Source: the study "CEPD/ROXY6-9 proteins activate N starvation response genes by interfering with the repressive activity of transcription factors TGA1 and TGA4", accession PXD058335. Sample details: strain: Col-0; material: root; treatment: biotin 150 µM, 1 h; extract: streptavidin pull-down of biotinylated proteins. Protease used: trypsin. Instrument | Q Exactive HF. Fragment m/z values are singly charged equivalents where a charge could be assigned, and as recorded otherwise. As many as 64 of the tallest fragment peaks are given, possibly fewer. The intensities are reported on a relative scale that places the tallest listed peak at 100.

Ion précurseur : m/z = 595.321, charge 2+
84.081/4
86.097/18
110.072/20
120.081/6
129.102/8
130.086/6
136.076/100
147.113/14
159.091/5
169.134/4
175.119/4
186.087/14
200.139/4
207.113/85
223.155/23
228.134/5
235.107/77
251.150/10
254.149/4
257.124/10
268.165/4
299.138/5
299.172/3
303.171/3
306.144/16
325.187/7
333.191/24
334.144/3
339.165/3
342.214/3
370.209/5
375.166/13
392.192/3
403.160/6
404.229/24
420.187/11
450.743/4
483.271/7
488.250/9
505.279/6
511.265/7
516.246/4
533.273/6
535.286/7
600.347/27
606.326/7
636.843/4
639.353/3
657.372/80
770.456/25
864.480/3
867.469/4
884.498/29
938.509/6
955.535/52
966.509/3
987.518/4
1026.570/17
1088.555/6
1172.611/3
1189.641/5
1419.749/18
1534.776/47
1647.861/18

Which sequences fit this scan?
YAANLGPVAWK (99%)

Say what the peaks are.
147.11 (y1), 333.19 (y2), 404.23 (y3), 600.35 (y5), 657.37 (y6), 770.46 (y7), 884.50 (y8), 955.54 (y9), 1026.57 (y10), 235.11 (b2), 306.14 (b3), 420.19 (b4), 533.27 (b5), 129.10 (y1-H2O), 130.09 (y1-NH3), 867.47 (y8-NH3), 938.51 (y9-NH3), 505.28 (y10-NH3^2), 403.16 (b4-NH3), 516.25 (b5-NH3), 207.11 (a2), 392.19 (a4), 1189.64 (precursor), 186.09 (AN internal), 200.14 (NL-CO internal), 228.13 (NL internal), 254.15 (GPV internal), 257.12 (AAN internal), 268.17 (LGP internal), 299.17 (ANL internal), 325.19 (GPVA internal), 370.21 (AANL internal), 84.08 (Imm-K-NH3), 86.10 (Imm-L/I), 136.08 (Imm-Y), 159.09 (Imm-W)

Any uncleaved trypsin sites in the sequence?
No.

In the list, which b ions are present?
b2, b3, b4 and b5.

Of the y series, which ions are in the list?
y1, y2, y3, y5, y6, y7, y8, y9 and y10.